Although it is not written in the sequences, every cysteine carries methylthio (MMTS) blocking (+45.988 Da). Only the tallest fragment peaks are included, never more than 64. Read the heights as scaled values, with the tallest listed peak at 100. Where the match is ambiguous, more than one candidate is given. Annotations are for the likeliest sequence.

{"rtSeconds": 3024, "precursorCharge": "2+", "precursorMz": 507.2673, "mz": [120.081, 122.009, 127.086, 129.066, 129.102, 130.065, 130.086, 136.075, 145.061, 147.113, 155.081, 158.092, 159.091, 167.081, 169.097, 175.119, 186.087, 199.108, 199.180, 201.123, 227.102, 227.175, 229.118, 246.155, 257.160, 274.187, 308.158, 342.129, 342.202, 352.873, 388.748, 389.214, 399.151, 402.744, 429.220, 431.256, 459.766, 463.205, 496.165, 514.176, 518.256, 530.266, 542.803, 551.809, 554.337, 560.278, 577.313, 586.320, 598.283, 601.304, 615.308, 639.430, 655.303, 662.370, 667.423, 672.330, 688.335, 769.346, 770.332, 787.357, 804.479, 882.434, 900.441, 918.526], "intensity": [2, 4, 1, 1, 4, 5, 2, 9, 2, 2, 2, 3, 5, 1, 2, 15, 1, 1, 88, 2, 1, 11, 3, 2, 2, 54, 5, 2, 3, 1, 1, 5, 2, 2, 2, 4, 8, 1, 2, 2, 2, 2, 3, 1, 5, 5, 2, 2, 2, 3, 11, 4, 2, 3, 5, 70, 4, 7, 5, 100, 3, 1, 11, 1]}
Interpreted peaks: [(787.357, "y(7)"), (199.180, "a(2)"), (672.330, "y(6)"), (274.187, "y(2)"), (175.119, "y(1)"), (900.441, "y(8)"), (227.175, "b(2)"), (615.308, "y(5)"), (769.346, "y(7)-H2O"), (770.332, "y(7)-NH3"), (389.214, "y(3)"), (308.158, "y(5)^2"), (158.092, "y(1)-NH3"), (342.202, "b(3)"), (229.118, "internal ID"), (655.303, "y(6)-NH3"), (342.129, "internal PED"), (201.123, "internal ID-CO"), (399.151, "internal DGPE"), (155.081, "internal GP"), (518.256, "y(4)"), (257.160, "y(2)-NH3"), (598.283, "y(5)-NH3"), (199.108, "internal PE-CO"), (227.102, "internal PE"), (882.434, "y(8)-H2O"), (127.086, "internal GP-CO")]
Sequence: LIDGPEDVR, confident, 99%
Mods: none
Formula: C43H72N12O16
Theoretical neutral mass: 1012.5189 Da
Precursor mass error: +1.1 ppm
Cleavages seen: 8 of 8
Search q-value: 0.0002
Source protein: RING-type E3 ubiquitin transferase (AXG93_4876s1120, A0A176WDT8)
Location: 560-568
Protein's organism: Marchantia polymorpha

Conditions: Source species: Marchantia polymorpha. Proteolytic enzyme: trypsin. Fragment spectra were generated by HCD and measured on Orbitrap Exploris 480.